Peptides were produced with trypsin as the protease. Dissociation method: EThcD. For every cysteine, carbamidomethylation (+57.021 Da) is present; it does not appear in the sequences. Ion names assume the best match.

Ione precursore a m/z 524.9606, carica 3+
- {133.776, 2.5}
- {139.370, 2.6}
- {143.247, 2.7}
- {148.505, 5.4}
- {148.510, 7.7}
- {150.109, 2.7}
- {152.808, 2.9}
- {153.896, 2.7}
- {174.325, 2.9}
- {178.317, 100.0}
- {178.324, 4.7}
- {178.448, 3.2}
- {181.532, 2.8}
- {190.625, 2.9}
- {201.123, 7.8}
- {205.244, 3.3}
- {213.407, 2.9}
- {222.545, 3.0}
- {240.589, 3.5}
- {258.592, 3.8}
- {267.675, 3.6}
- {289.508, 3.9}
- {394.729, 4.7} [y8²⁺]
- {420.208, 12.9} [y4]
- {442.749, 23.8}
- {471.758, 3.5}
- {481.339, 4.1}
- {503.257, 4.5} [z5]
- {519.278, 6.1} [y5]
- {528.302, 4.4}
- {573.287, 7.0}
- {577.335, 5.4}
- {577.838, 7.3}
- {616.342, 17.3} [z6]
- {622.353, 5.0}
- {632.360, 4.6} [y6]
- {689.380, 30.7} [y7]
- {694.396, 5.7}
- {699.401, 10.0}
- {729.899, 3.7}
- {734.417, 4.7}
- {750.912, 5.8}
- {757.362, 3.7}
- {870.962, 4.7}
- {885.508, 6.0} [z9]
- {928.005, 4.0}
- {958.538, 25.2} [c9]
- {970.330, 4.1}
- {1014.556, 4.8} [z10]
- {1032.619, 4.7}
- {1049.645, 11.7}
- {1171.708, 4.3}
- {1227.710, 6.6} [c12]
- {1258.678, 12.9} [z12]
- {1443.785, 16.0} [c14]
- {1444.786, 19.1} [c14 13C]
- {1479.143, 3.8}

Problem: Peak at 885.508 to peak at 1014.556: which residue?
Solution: Observed 129.048, residue mass 129.043, matched to glutamate (E).

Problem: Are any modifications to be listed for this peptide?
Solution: None to report.

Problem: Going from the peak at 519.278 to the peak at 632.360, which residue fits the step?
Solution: Observed difference: 113.082. Matching residue: leucine or isoleucine (L/I). Residue mass: 113.084.

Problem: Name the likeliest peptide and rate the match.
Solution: VAQMLELVGLVGSEK [almost certain]

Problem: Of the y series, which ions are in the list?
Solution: y4, y5, y6, y7 and y8.